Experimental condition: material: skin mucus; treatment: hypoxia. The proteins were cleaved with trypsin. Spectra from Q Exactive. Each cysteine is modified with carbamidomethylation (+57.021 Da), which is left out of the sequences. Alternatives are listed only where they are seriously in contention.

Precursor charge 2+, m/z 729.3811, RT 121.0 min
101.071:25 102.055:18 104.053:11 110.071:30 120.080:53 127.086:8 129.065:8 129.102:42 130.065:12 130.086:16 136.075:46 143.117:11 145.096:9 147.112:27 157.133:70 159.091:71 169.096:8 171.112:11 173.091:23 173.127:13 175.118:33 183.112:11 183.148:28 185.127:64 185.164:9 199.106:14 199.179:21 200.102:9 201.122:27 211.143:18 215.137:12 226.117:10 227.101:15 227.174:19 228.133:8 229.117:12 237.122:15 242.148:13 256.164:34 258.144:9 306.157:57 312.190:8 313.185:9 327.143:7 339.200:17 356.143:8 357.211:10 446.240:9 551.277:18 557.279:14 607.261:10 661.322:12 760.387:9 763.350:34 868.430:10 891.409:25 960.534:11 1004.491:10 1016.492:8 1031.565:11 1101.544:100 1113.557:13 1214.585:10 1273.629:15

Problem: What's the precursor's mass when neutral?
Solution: M = (m/z − 1.00728) × 2 = 1456.748 Da.

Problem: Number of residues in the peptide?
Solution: 13 residues long.

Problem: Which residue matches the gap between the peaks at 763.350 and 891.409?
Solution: The spacing of 128.059 matches glutamine (Q), whose residue mass is 128.059.

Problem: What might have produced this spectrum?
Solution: AIATPIQGVWDMR (prob. 99%)

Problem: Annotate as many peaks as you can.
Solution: 101.071 imm(Q) | 104.053 imm(M) | 145.096 int AT-CO | 157.133 a2 | 159.091 imm(W) | 171.112 int TP-CO | 173.091 int AT | 175.118 y1 | 183.148 int PI-CO | 185.127 b2 | 199.106 int TP | 211.143 int PI | 242.148 int IQ | 256.164 b3 | 306.157 y2 | 312.190 int TPI | 339.200 b4-H2O | 357.211 b4 | 551.277 y9++ | 607.261 y4 | 763.350 y6 | 891.409 y7 | 1004.491 y8 | 1101.544 y9 | 1273.629 y11

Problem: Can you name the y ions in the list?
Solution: y1, y2, y4, y6, y7, y8, y9 and y11.

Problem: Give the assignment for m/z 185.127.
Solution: m/z: 185.127 | Ion: b2 | Description: the first 2 residues (AI), charge 1+

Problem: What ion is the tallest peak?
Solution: What appears at m/z 1101.544 is y9, namely the last 9 residues (PIQGVWDMR), charge 1+.

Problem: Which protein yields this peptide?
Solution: Protein argonaute-2 (AGO2, A0A671XAF6), residues 475 to 487.